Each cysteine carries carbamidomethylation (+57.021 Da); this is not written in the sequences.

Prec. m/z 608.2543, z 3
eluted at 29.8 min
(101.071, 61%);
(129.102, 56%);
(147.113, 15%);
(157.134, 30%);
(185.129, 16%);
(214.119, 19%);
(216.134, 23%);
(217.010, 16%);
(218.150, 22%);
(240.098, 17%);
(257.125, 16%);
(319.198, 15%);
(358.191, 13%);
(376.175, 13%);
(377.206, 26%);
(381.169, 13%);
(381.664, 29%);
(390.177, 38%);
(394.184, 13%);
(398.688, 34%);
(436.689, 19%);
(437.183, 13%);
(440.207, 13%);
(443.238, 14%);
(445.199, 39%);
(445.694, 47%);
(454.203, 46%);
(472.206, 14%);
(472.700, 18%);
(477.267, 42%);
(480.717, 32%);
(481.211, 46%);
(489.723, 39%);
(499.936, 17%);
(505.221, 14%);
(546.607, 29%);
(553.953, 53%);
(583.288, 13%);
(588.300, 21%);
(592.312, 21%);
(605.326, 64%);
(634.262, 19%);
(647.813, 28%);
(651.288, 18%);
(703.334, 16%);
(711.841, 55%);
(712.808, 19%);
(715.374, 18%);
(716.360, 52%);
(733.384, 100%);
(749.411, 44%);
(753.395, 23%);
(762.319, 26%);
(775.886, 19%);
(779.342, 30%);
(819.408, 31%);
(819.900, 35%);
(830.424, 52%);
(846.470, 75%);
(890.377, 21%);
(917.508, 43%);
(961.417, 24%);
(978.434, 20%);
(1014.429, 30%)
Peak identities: 147.113 = y1; 1014.429 = y9; 214.119 = b2; 129.102 = y1-H2O; 216.134 = y2-H2O; 762.319 = y7-H2O; 381.664 = y7-H2O++
Proposed peptides: {"VNNASYCPHCGEEASK": "60%"}
Probably co-isolated: QQHQEQQALQQSATAK [z=3] - 218.150 = y2; 257.125 = b2; 319.198 = y3; 394.184 = b3; 477.267 = y5; 605.326 = y6; 651.288 = b5; 733.384 = y7; 779.342 = b6; 846.470 = y8; 917.508 = y9; 978.434 = b8

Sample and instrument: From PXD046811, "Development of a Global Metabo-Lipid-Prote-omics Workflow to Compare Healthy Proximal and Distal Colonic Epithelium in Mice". Sample: Mus musculus. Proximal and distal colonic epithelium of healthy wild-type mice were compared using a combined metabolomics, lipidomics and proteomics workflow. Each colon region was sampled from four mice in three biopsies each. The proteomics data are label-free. Recorded for this sample: genotype: wild type; health: healthy. Proteolysis: trypsin. The instrument in this experiment was Q Exactive HF-X; ions were fragmented by HCD.